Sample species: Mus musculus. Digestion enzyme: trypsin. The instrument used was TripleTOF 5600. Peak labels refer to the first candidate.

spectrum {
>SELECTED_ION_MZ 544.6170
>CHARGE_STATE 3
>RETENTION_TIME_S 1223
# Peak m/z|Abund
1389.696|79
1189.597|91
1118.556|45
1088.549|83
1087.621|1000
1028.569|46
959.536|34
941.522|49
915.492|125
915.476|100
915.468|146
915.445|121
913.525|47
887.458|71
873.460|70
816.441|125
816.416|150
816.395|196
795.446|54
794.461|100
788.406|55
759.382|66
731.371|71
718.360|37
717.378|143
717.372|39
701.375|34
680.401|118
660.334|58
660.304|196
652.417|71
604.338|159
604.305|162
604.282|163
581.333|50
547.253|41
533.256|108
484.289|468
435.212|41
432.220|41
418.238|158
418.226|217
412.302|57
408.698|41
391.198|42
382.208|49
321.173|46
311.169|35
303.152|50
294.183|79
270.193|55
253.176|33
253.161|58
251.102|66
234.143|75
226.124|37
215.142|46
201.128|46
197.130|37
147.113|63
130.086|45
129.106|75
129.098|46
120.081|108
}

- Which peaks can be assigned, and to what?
  147.113: y1 | 234.143: y2 | 321.173: y3 | 418.226: y4 | 533.256: y5 | 604.305: y6 | 717.378: y7 | 816.441: y8 | 873.460: y9 | 660.304: b5 | 759.382: b6 | 816.395: b7 | 408.698: b7++ | 915.468: b8 | 1028.569: b9 | 130.086: y1-NH3 | 251.102: a2 | 788.406: a7 | 816.416: precursor++ | 382.208: PQVG internal

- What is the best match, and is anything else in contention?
  * DYRPQVGVIADPSSK, probability 0.99

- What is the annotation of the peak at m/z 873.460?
  m/z 873.460 is labelled y9, which refers to the last 9 residues (GVIADPSSK), charge 1+.

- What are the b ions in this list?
  b5, b6, b7, b8 and b9.

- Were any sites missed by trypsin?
  No missed sites.